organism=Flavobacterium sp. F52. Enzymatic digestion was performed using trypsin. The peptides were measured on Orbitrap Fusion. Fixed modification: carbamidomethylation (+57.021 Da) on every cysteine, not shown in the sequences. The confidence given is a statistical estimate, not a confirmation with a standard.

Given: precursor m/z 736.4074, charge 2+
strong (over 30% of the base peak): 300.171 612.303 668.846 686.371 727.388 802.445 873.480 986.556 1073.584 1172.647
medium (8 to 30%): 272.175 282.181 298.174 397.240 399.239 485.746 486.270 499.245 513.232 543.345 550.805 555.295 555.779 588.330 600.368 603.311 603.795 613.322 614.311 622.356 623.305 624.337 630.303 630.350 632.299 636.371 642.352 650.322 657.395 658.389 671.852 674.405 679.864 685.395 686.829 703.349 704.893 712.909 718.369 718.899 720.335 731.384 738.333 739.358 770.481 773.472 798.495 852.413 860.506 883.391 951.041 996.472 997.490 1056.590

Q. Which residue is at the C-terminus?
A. Lysine [K].

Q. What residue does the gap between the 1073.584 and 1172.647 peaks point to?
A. The observed gap, 99.063, agrees with the residue mass of valine (V), 99.068.

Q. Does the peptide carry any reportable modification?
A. None to report.

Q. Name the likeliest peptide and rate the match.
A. IWVSSELNPSIVK
Conf.: 0.99

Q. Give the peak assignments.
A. a2 = 272.175 | PSI internal = 298.174 | b2 = 300.171 | b3 = 399.239 | b4 = 486.270 | y5 = 543.345 | b5-18 = 555.295 | y6 = 657.395 | y12^2+ = 679.864 | y7 = 770.481 | y9 = 986.556 | y10 = 1073.584 | y11 = 1172.647
Another precursor seems to contribute: GYAQKGDYLINLAAMPIKDK (3+, m/z 737.06): y5 = 600.368 | b7 = 720.335 | y7 = 802.445 | b8 = 883.391 | b9 = 996.472